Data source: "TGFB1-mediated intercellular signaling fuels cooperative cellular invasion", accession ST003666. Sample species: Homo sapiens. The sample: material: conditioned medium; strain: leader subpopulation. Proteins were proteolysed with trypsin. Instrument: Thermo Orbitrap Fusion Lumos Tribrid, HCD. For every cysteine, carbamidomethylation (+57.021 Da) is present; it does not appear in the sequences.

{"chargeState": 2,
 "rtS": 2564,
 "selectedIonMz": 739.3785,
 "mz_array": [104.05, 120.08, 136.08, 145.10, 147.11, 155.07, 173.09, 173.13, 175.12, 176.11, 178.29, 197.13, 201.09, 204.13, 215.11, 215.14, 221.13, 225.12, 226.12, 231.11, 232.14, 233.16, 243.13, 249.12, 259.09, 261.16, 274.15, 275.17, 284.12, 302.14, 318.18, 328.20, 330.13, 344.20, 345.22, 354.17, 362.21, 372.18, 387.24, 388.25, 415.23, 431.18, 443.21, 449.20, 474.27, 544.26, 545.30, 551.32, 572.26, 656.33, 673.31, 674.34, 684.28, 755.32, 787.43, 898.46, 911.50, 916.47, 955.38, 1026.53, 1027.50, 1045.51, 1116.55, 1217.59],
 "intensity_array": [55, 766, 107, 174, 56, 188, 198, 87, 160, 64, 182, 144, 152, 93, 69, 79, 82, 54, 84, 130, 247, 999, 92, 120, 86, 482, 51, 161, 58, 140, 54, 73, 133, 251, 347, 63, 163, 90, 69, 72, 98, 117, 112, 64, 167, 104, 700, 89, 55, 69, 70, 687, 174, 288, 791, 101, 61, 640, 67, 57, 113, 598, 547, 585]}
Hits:
1. IFTAEELEAEIGR [99%]
Modifications: none
Theoretical neutral mass: 1476.7460 Da
Explained intensity: 79%
Bond coverage: 11 of 12
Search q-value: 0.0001
Source protein: Heat shock 70 kDa protein 13 (HSPA13, P48723)
Taxon: Homo sapiens
Residues whose order the peaks leave open: I1-F2
Peak labels:
120.08  immonium F
145.10  int(TA-CO)
173.09  int(TA)
175.12  y1
201.09  int(AE)
215.11  y2-NH3
215.14  int(EL-CO)
221.13  int(FT-CO)
225.12  int(EL-H2O)
231.11  int(FT-H2O)
232.14  y2
233.16  a2
243.13  int(EL)
249.12  int(FT)
259.09  int(EE)
261.16  b2
328.20  y3-NH3
330.13  int(AEE)
344.20  b3-H2O
345.22  y3
354.17  int(EEL-H2O)
362.21  b3
372.18  int(EEL)
415.23  b4-H2O
443.21  int(AEEL)
449.20  int(FTAE)
474.27  y4
545.30  y5
656.33  y6-H2O
673.31  b6-H2O
674.34  y6
787.43  y7
898.46  y8-H2O
916.47  y8
1027.50  y9-H2O
1045.51  y9
1116.55  y10
1217.59  y11